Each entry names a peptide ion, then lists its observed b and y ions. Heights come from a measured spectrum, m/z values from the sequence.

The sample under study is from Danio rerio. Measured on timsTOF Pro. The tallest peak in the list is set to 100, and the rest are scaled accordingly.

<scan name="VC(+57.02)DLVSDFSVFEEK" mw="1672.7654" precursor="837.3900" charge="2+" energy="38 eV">
<moz>587.2858 1023.4452 488.2173 1000.4622 552.2664 738.3668 936.4131 1186.5626 885.4352 1087.4943 1122.5135 1414.6737 375.1333 405.1980 651.3348 674.3178 789.3447</moz>
<h>100 91 84 75 67 67 46 45 28 28 16 16 13 13 13 13 13</h>
<ann>"b(5)" "b(9)" "b(4)" "y(8)" "y(4)" "y(6)" "b(8)" "y(10)" "y(7)" "y(9)" "b(10)" "y(12)" "b(3)" "y(3)" "y(5)" "b(6)" "b(7)"</ann>
</scan>

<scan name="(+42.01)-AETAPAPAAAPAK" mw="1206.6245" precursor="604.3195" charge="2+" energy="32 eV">
<moz>625.3668 793.4567 315.2027 243.0975 696.4039 386.2398 415.1823 344.1452 457.2769 528.3140 965.5414 864.4938</moz>
<h>100 89 56 43 43 40 38 34 33 31 17 7</h>
<ann>"y(7)" "y(9)" "y(3)" "b(2)" "y(8)" "y(4)" "b(4)" "b(3)" "y(5)" "y(6)" "y(11)" "y(10)"</ann>
</scan>

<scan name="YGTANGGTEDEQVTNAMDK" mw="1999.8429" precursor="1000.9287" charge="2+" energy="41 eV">
<moz>393.1768 564.2413 679.3079 851.3530 262.1397 507.2198 621.2627 722.3104 1095.4225 966.3799 464.2173 778.3763 578.2603 906.4349 1322.5496 1380.5947 221.0921 322.1397 393.1802 1035.4775</moz>
<h>100 91 87 69 67 67 67 63 51 49 42 42 34 30 15 15 13 13 13 13</h>
<ann>"b(4)" "b(6)" "y(6)" "b(9)" "y(2)" "b(5)" "b(7)" "b(8)" "b(11)" "b(10)" "y(4)" "y(7)" "y(5)" "y(8)" "b(13)" "y(12)" "b(2)" "b(3)" "y(3)" "y(9)"</ann>
</scan>

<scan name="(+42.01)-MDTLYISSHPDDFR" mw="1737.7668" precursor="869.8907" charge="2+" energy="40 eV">
<moz>390.1329 437.2143 666.2803 322.1874 649.2940 503.2170 1236.5643 1090.4874 289.0853 552.2413 960.4170 779.3644 1450.6962 786.3529 866.3964 1073.5011 1417.5940 873.3849</moz>
<h>100 82 81 77 60 55 45 41 39 31 24 20 20 18 18 17 13 8</h>
<ann>"b(3)" "y(3)" "b(5)" "y(2)" "y(5)" "b(4)" "y(10)" "b(9)" "b(2)" "y(4)" "y(8)" "b(6)" "y(12)" "y(6)" "b(7)" "y(9)" "b(12)" "y(7)"</ann>
</scan>